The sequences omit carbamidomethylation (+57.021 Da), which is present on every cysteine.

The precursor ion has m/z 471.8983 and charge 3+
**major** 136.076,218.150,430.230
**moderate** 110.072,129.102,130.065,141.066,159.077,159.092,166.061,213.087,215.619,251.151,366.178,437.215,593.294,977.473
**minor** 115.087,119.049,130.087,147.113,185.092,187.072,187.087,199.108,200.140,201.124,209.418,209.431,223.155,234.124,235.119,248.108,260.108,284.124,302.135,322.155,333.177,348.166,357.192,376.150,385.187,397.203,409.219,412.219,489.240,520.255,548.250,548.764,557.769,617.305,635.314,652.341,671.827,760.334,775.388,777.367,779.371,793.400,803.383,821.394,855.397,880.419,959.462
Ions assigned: 147.113 [y1 +K] | 218.150 [y2 +A] | 333.177 [y3 +D] | 430.230 [y4 +P] | 215.619 [y4++] | 593.294 [y5 +Y] | 779.371 [y6 +W] | 880.419 [y7 +T] | 977.473 [y8 +P] | 489.240 [y8++] | 557.769 [y9++ +H] | 671.827 [y11++ +DI] | 187.072 [b2 +AD] | 437.215 [b4 +IH] | 635.314 [b6 +PT] | 821.394 [b7 +W] | 129.102 [y1-H2O] | 130.087 [y1-NH3] | 200.140 [y2-H2O] | 201.124 [y2-NH3] | 412.219 [y4-H2O] | 959.462 [y8-H2O] | 548.764 [y9-H2O++] | 617.305 [b6-H2O] | 803.383 [b7-H2O] | 159.077 [a2] | 409.219 [a4] | 793.400 [a7] | 185.092 [int(PD-CO)] | 199.108 [int(PT)] | 213.087 [int(PD)] | 223.155 [int(IH-CO)] | 235.119 [int(HP)] | 251.151 [int(IH)] | 284.124 [int(PDA)] | 366.178 [int(DIH)] | 376.150 [int(YPD)] | 385.187 [int(PTW)] | 548.250 [int(PTWY)] | 760.334 [int(PTWYPD)] | 110.072 [immonium H] | 136.076 [immonium Y] | 159.092 [immonium W]
Best match: ADIHPTWYPDAK (99%)
Error: +0.4 ppm; Matched intensity: 84%; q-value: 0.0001; Source protein: Large ribosomal subunit protein bL31 (rpmE, P73292); Residues: 4-15; Organism: Synechocystis sp.; Stretches of unproven order: none

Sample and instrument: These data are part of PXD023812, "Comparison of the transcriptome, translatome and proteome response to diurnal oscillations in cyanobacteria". Organism(s): Synechocystis sp. PCC 6803 substr. GT-I. Recorded for this sample: strain: PCC 6803 substrain GT-I; material: cells; medium: BG-11; setting: turbidostat photobioreactor, artificial day-night light regime, 7% CO2. Enzymatic digestion was performed using trypsin. Note that the data were acquired on Q Exactive HF with HCD fragmentation.